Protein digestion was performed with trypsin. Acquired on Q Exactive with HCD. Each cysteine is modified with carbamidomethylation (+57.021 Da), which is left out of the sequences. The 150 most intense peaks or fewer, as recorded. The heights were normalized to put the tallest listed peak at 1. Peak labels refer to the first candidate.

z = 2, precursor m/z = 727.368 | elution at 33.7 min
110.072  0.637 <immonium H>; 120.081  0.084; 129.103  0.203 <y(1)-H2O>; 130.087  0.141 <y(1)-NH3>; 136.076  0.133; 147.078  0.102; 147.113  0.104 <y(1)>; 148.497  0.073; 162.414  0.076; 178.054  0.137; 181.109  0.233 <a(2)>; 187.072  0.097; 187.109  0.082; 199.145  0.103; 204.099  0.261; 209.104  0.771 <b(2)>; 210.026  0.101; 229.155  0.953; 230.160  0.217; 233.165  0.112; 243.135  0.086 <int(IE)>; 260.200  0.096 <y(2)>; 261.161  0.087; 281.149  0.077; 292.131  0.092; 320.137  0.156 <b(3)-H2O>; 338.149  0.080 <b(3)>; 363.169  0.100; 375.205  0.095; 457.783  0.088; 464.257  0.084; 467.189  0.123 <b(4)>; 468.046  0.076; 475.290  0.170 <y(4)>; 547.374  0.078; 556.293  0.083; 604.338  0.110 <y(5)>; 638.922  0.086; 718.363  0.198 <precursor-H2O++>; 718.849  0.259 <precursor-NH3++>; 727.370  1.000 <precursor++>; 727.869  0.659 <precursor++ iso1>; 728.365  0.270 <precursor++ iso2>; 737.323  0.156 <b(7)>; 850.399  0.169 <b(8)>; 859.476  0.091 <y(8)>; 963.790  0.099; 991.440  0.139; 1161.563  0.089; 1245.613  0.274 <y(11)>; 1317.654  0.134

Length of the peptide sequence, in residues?
It has 13 residues.

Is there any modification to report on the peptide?
Negative.

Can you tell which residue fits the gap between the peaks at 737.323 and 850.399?
Delta = 113.076; match: leucine or isoleucine (L/I) (residue mass 113.084).

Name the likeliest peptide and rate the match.
1. HAEEQAAIETNIK [confident]

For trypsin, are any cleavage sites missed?
Missed sites: 0.

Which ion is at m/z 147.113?
For m/z 147.113, the assignment is y(1): the last residue (K), charge 1+.